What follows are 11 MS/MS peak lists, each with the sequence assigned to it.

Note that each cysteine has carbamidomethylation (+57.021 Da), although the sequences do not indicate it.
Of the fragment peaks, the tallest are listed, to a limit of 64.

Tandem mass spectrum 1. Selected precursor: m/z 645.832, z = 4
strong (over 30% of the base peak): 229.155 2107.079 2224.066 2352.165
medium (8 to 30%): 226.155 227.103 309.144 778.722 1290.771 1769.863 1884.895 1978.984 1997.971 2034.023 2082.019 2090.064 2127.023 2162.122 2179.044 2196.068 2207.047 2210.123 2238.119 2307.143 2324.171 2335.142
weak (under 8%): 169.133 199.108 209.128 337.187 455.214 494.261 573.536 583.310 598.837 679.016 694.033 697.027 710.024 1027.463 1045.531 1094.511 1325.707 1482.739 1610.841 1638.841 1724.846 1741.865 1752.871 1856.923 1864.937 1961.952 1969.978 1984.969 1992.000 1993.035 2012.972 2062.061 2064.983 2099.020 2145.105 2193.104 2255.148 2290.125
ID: KPELDLSREKELGDRPENMNPL
Est. probability: 0.90
Intensity explained: 45%
Bond coverage: 9 of 21
Order not fixed by the main ion series: K1-P2, E3-D5, L6-K10, L12-D14, R15-E17, P21-L22
Peaks accounted for: int. PE-CO = 199.108; b2-NH3 = 209.128; b2 = 226.155; int. PE = 227.103; y2 = 229.155; b3-H2O = 337.187; int. PELD = 455.214; b5 = 583.310; b10²⁺ = 598.837; b18-NH3²⁺ = 1045.531; b11 = 1325.707; b14 = 1610.841; b17 = 1993.035; b18-NH3 = 2090.064; b18 = 2107.079; a19 = 2210.123; b19 = 2238.119; a20 = 2324.171; b20-NH3 = 2335.142; b20 = 2352.165

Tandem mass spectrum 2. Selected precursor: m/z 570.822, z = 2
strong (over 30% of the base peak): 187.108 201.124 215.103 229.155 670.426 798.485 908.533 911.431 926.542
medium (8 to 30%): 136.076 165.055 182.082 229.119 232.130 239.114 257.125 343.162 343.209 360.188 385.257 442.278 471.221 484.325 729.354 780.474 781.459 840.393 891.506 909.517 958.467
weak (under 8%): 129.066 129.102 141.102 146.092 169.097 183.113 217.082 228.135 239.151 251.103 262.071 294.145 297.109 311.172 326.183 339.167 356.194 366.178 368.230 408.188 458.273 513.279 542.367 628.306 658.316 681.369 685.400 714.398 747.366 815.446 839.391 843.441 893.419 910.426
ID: DVQQVSVRPL
Est. probability: 0.99
Intensity explained: 61%
Bond coverage: 6 of 9
Order not fixed by the main ion series: D1-V2, V5-S6, P9-L10
Peaks accounted for: a2 = 187.108; b2 = 215.103; int. VQ = 228.135; y2 = 229.155; int. QQ = 257.125; b3 = 343.162; int. SVR = 343.209; int. VQQ = 356.194; y3-NH3 = 368.230; y3 = 385.257; int. VSVR = 442.278; b4 = 471.221; y4 = 484.325; y6 = 670.426; y7-H2O = 780.474; y7-NH3 = 781.459; y7 = 798.485; y8-H2O = 908.533; y8-NH3 = 909.517; y8 = 926.542

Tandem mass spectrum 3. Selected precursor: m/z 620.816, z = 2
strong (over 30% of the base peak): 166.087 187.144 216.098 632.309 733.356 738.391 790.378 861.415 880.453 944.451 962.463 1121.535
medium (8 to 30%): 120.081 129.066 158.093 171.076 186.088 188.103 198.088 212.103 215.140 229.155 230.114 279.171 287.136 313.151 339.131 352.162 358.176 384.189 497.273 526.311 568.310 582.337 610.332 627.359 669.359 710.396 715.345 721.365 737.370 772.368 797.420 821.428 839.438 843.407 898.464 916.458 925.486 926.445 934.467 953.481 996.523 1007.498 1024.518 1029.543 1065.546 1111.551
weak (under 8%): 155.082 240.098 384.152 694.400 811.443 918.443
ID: KDM(ox)GIATGATIF
Est. probability: 0.99
Intensity explained: 44%
Bond coverage: 6 of 11
Order not fixed by the main ion series: K1-A6
Peaks accounted for: imm. F = 120.081; y1 = 166.087; int. ATG-H2O = 212.103; int. ATG = 230.114; y2 = 279.171; b7-H2O²⁺ = 358.176; b4-CH4SO = 384.189; b5-CH4SO = 497.273; b6-CH4SO = 568.310; b6 = 632.309; b7-CH4SO = 669.359; b7-H2O = 715.345; b7 = 733.356; b8-H2O = 772.368; b8 = 790.378; b9-CH4SO = 797.420; b9-H2O = 843.407; b9 = 861.415; b10-CH4SO = 898.464; a10 = 934.467; b10-H2O = 944.451; b10 = 962.463

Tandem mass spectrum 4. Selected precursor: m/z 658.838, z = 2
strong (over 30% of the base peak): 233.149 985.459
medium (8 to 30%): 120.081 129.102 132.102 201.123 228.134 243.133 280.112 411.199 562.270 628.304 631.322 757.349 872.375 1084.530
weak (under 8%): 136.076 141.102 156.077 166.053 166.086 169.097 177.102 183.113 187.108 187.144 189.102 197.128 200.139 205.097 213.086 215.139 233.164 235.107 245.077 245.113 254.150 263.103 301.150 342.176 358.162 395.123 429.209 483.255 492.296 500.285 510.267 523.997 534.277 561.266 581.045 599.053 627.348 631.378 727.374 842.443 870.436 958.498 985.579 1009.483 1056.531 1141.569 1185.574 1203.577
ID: IDELRNEDVTL
Est. probability: 0.98
Intensity explained: 37%
Bond coverage: 7 of 10
Order not fixed by the main ion series: D2-E3, L4-R5, N6-E7
Peaks accounted for: y1 = 132.102; a2 = 201.123; y2-H2O = 215.139; y2 = 233.149; b3 = 358.162; b5 = 627.348; a7 = 842.443; b7 = 870.436; b8 = 985.459; a9 = 1056.531; b9 = 1084.530; b10 = 1185.574; y10 = 1203.577

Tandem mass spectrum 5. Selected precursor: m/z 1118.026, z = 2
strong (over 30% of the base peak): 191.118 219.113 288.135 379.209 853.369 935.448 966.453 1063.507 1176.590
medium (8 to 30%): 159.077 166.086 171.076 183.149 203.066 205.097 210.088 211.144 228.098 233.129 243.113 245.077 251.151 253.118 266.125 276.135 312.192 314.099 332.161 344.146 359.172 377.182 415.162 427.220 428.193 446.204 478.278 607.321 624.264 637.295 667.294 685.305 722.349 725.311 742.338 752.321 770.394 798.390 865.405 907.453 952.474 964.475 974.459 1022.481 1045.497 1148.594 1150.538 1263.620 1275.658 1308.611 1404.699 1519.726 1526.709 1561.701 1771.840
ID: AFGTSPLTDEELHQIVEDSF
Est. probability: 0.90
Intensity explained: 32%
Bond coverage: 9 of 19
Order not fixed by the main ion series: A1-F2, P6-L7, T8-L12, H13-Q14, I15-D18
Peaks accounted for: y1 = 166.086; a2 = 191.118; b2 = 219.113; y2 = 253.118; b3 = 276.135; int. PLT = 312.192; int. VED = 344.146; b4-H2O = 359.172; b4 = 377.182; int. LHQ = 379.209; int. PLTD = 427.220; b5-H2O = 446.204; int. HQIV = 478.278; int. PLTDEE = 685.305; y8 = 974.459; b14 = 1526.709; y13 = 1561.701; y15 = 1771.840

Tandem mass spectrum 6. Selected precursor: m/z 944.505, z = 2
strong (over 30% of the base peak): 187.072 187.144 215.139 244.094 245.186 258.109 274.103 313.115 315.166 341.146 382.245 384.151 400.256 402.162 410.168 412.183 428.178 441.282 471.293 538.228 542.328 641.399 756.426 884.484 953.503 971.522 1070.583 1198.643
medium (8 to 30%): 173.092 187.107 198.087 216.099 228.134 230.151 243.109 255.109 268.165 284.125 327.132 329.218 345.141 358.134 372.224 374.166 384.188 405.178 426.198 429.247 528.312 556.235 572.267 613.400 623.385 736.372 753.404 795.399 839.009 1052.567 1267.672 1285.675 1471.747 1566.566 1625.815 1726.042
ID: VTKAAGIDQSVQSGEATIL
Est. probability: 0.99
Intensity explained: 47%
Bond coverage: 13 of 18
Order not fixed by the main ion series: V1-K3, G14-E15, A16-T17
Peaks accounted for: y2 = 245.186; int. GEA = 258.109; int. SGE = 274.103; int. QSV = 315.166; b3 = 329.218; int. SGEA = 345.141; int. TKAA = 372.224; b4-H2O = 382.245; b4 = 400.256; int. QSGE = 402.162; b5 = 471.293; b6 = 528.312; a7 = 613.400; b7-H2O = 623.385; b7 = 641.399; b15²⁺ = 736.372; b8 = 756.426; b9 = 884.484; b10-H2O = 953.503; b10 = 971.522; b11-H2O = 1052.567; b11 = 1070.583; b12 = 1198.643; b13-H2O = 1267.672; b13 = 1285.675; b15 = 1471.747; b17-H2O = 1625.815

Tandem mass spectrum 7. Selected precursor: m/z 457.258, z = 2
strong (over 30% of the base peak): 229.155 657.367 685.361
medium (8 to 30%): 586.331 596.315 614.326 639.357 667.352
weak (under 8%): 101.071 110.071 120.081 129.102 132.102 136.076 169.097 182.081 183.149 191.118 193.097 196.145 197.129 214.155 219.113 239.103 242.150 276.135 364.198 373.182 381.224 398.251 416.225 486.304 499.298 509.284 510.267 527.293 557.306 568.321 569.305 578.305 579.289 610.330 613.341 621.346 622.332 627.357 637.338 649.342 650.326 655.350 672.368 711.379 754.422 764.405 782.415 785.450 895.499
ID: QLRESAPL
Est. probability: 0.99
Intensity explained: 76%
Bond coverage: 7 of 7
Order not fixed by the main ion series: none
Peaks accounted for: a1 = 101.071; y1 = 132.102; int. AP = 169.097; a2 = 214.155; y2 = 229.155; b2 = 242.150; int. RES = 373.182; b3-NH3 = 381.224; b3 = 398.251; a4 = 499.298; b4-H2O = 509.284; b4-NH3 = 510.267; b4 = 527.293; a5 = 586.331; b5-H2O = 596.315; b5 = 614.326; a6 = 657.367; b6-H2O = 667.352; y6 = 672.368; b6 = 685.361; a7 = 754.422; b7-H2O = 764.405; b7 = 782.415; y7 = 785.450

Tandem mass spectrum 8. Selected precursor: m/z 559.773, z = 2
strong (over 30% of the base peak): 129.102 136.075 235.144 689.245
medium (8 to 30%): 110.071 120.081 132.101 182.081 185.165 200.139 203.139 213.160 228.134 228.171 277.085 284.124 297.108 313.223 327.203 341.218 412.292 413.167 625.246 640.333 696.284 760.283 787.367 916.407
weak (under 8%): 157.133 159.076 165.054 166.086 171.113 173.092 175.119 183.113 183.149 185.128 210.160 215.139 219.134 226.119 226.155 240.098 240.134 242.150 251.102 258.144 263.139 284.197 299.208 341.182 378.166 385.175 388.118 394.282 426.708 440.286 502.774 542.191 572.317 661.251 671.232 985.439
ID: KVPADEM(ox)EAL
Est. probability: 0.90
Intensity explained: 13%
Bond coverage: 5 of 9
Order not fixed by the main ion series: K1-V2, P3-E6
Peaks accounted for: y1 = 132.101; y2-H2O = 185.128; y2 = 203.139; b2-H2O = 210.160; b2 = 228.171; b6 = 640.333; b7 = 787.367; b8 = 916.407

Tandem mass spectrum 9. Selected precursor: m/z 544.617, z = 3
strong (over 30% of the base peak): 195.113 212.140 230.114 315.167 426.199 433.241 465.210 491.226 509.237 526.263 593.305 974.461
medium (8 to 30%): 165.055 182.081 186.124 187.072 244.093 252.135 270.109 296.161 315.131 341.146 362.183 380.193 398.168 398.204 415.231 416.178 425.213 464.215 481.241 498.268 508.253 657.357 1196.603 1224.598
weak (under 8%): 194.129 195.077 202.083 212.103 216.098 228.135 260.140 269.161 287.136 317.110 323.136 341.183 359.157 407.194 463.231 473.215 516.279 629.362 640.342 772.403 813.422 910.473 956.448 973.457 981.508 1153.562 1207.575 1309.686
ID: NEAVKRDPENAILY
Est. probability: 0.90
Intensity explained: 8%
Bond coverage: 7 of 13
Order not fixed by the main ion series: N1-E2, V4-D7, E9-N10
Peaks accounted for: y1 = 182.081; a2 = 216.098; b2 = 244.093; a3 = 287.136; b3 = 315.131; b7 = 813.422; b8 = 910.473; b10 = 1153.562; a11 = 1196.603; b11-NH3 = 1207.575; b11 = 1224.598

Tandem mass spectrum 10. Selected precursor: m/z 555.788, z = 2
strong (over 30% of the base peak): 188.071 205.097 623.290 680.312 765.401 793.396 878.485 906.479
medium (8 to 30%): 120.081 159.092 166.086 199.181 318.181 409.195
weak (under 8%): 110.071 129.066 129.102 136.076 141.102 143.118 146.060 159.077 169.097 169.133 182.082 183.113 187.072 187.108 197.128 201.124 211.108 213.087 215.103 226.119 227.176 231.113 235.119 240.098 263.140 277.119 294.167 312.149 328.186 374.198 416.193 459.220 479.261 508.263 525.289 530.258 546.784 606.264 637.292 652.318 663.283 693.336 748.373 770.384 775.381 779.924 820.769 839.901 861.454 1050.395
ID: RHDVDGLLW
Est. probability: 0.99
Intensity explained: 69%
Bond coverage: 7 of 8
Order not fixed by the main ion series: R1-H2
Peaks accounted for: imm. H = 110.071; imm. W = 159.092; int. DV-CO = 187.108; int. LL-CO = 199.181; y1 = 205.097; int. DV = 215.103; int. LL = 227.176; b2 = 294.167; b5²⁺ = 312.149; y2 = 318.181; b3 = 409.195; b4 = 508.263; p-H2O²⁺ = 546.784; b5-NH3 = 606.264; b5 = 623.290; a6 = 652.318; b6-NH3 = 663.283; b6 = 680.312; a7 = 765.401; b7-H2O = 775.381; b7 = 793.396; a8 = 878.485; b8 = 906.479

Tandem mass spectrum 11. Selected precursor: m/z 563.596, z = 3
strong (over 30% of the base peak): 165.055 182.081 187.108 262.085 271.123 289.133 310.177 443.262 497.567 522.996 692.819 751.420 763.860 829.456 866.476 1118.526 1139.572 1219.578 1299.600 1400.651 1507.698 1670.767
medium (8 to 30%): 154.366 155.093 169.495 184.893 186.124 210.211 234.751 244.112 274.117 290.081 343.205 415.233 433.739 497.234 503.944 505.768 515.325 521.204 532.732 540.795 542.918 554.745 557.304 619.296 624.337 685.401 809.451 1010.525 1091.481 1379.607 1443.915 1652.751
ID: CKTCEGSGGKKGEKY
Est. probability: 0.99
Intensity explained: 40%
Bond coverage: 9 of 14
Order not fixed by the main ion series: C1-K2, G6-S7, G9-K10, K11-E13
Peaks accounted for: y1 = 182.081; b2-H2O = 271.123; b2 = 289.133; y2 = 310.177; y8²⁺ = 433.739; int. KKGE = 443.262; y10²⁺ = 505.768; y5 = 624.337; y7 = 809.451; y8 = 866.476; y10 = 1010.525; y11 = 1139.572; y12 = 1299.600; b13 = 1379.607; y13 = 1400.651; b14 = 1507.698

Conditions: Source organism: Caenorhabditis elegans. Proteolysis was carried out with chymotrypsin.